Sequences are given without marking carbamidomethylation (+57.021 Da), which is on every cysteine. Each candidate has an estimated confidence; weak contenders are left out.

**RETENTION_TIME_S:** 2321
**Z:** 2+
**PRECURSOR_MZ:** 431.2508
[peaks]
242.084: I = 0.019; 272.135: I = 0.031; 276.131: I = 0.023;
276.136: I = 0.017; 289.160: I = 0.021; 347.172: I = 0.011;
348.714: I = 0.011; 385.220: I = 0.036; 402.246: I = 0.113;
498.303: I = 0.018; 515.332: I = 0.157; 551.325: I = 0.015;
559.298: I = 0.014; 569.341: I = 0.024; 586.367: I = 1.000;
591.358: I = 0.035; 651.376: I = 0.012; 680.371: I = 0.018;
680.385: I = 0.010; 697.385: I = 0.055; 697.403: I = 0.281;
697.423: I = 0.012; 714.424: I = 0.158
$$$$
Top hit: FQALLNR
Match probability: 99%
Other possibilities: -
Modifications: none | Elemental formula: C39H64N12O10 | Theoretical neutral mass: 860.4868 Da | Precursor mass error: +0.2 ppm | Explained intensity: 89% | Bond coverage: 5 of 6 | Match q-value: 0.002 | Cleavage: one end was not made by the enzyme | Stretches of unproven order: N6-R7
What each peak is: 289.16 is y2 | 402.25 is y3 | 515.33 is y4 | 586.37 is y5 | 714.42 is y6 | 276.14 is b2 | 347.17 is b3 | 272.14 is y2-NH3 | 385.22 is y3-NH3 | 498.30 is y4-NH3 | 569.34 is y5-NH3 | 697.40 is y6-NH3

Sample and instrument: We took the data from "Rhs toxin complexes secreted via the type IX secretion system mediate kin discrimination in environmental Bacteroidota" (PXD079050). The biological material was derived from Chryseobacterium nematophagum. Proteolytic enzyme: trypsin. Acquired on timsTOF HT.